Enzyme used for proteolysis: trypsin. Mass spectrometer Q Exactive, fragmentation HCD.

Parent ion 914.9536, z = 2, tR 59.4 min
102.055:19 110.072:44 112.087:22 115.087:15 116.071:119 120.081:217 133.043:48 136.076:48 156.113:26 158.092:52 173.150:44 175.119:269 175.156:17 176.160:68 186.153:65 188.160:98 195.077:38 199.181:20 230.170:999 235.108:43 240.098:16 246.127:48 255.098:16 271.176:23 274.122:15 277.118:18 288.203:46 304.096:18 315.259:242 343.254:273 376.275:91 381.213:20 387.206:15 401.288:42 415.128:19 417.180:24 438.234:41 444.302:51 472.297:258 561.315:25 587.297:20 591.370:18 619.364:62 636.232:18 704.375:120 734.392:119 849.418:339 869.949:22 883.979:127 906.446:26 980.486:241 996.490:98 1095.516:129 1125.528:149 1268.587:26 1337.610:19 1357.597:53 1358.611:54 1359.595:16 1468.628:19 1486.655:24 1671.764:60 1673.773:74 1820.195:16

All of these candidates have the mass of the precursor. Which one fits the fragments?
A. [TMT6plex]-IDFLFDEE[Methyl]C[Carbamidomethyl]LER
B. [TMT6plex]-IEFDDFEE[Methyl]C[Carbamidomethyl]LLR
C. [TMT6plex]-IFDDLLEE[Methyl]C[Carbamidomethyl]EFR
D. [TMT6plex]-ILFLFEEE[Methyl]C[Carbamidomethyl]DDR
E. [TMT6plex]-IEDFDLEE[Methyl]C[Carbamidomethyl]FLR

Candidate B.

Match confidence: good, 90%
Peak assignments: y_1 +R (175.12), y_2 +L (288.20), y_3 +L (401.29), y_4 +C[Carbamidomethyl] (561.32), y_5 +E[Methyl] (704.38), y_7 +FE (980.49), y_8 +D (1095.52), y_10 +FD (1357.60), y_11 +E (1486.66), b_1 +[TMT6plex]-I (343.25), b_2 +E (472.30), b_3 +F (619.36), b_4 +D (734.39), b_5 +D (849.42), b_6 +F (996.49), b_7 +E (1125.53), b_8 +E[Methyl] (1268.59), y_1-NH3 (158.09), y_2-NH3 (271.18), y_11-H2O (1468.63), a_1 (315.26), a_2 (444.30), a_3 (591.37), prec-NH3++ (906.45), int C[Carbamidomethyl]L-CO (246.13), int C[Carbamidomethyl]L (274.12), int EF (277.12), int E[Methyl]C[Carbamidomethyl] (304.10), int C[Carbamidomethyl]LL (387.21), int E[Methyl]C[Carbamidomethyl]L (417.18), imm(E) (102.06), imm(R-NH3) (112.09), imm(F) (120.08), imm(C(cam)) (133.04), tag ion (230.17), y_10 isotope (1358.61)